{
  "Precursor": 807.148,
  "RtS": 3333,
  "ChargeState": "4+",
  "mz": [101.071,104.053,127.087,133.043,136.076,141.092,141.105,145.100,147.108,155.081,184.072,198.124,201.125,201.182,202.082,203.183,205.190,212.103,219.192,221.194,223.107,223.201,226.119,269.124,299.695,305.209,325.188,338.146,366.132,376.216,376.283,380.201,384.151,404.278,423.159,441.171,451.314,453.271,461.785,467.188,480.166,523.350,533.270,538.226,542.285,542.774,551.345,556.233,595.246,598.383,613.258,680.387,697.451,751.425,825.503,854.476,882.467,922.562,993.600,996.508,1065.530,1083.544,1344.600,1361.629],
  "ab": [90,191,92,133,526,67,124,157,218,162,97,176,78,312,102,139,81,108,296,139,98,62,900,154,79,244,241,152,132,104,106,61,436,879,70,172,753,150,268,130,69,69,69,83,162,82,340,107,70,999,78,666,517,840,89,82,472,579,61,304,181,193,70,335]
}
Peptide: [+304.2054]-VFEAMNSYDLGC[+57.0215]GPGGGDTAPQVFK[+304.2054] (0.99)
Chemical formula: C128[13C]14H217N35[15N]2O44S2; Cleavages seen: 14 of 24; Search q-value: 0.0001; Observed mass: 3224.563 Da
Explained peaks: 598.383: y2+, 226.119: internal-PQ, 404.278: b1+, 751.425: b4+, 451.314: y1+, 680.387: b3+, 922.562: y5+, 136.076: imm(Y), 697.451: y3+, 882.467: b5+, 384.151: internal-PGGGD, 551.345: b2+, 1361.629: b9+, 996.508: b6+, 461.785: y5++, 305.209: intact tag, 325.188: internal-PQV, 1083.544: b7+, 104.053: imm(M), 1065.530: b7-H2O+, 198.124: internal-PQ-CO, 155.081: internal-GP, 269.124: internal-GPGG, 453.271: y5-NH3++, 133.043: imm(C(cam)), 212.103: internal-GPG, 376.283: a1+, 202.082: internal-NS, 184.072: internal-NS-H2O, 127.087: internal-GP-CO, 101.071: imm(Q), 825.503: y4+, 299.695: y2++, 1344.600: b9-NH3+, 523.350: a2+, 480.166: internal-NSYD, 993.600: y6+

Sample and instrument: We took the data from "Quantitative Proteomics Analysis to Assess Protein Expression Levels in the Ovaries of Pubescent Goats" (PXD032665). Material from Capra hircus was analysed. Sample details: strain: Anhui white goat; material: ovary; itraq mix: prepubertal and pubertal ovaries. Protein cleavage by trypsin. Acquisition was done on Q Exactive HF.